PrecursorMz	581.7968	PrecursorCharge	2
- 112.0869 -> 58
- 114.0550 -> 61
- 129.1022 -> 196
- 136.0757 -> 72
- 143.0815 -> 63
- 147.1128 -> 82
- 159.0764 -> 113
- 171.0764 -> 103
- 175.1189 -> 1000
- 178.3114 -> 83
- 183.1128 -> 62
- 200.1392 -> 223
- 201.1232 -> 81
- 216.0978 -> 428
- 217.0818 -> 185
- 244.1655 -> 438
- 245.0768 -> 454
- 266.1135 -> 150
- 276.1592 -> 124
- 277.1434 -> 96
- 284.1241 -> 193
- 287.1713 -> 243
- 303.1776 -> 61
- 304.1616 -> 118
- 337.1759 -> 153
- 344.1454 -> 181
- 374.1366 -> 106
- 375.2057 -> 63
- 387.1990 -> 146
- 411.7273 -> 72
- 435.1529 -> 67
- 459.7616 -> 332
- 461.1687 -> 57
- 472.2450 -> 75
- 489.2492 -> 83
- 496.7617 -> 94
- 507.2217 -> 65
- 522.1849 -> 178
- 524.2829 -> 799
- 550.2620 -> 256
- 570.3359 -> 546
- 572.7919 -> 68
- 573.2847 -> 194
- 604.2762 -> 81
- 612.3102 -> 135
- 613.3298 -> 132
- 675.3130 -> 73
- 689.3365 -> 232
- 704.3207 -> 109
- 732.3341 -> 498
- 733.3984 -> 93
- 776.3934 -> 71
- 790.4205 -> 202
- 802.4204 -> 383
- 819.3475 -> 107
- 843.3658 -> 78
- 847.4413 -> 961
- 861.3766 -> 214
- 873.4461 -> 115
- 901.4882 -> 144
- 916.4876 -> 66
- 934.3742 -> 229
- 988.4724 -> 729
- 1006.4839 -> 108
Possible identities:
* DEVLRYPDR (confident)
PTMs: none
Calculated monoisotopic mass: 1161.5778 Da
Mass error: +1.0 ppm
Matched intensity: 43%
Bonds covered: 7 of 8
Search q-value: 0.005
Protein: Microtubule-associated protein 1A (MAP1A, P78559)
Protein positions: 1135-1143
Labelled peaks: 112.0869 [R-NH3 immonium]; 136.0757 [Y immonium]; 175.1189 [y1+]; 217.0818 [a2+]; 245.0768 [b2+]; 344.1454 [b3+]; 387.1990 [y3+]; 459.7616 [y7++]; 524.2829 [y8++]; 550.2620 [y4+]; 572.7919 [p-H2O++]; 573.2847 [p-NH3++]; 613.3298 [b5+]; 689.3365 [y5-NH3+]; 776.3934 [b6+]; 802.4204 [y6-NH3+]; 873.4461 [b7+]; 901.4882 [y7-NH3+]; 988.4724 [b8+]

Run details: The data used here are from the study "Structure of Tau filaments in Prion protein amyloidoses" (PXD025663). Organism(s): Homo sapiens. Recorded for this sample: material: frontal cortex; clinical group: Alzheimer disease; extract: sarkosyl-insoluble Tau fraction. The peptides result from digestion with trypsin. The mass spectrometer used was Orbitrap Fusion Lumos, with HCD as the fragmentation method.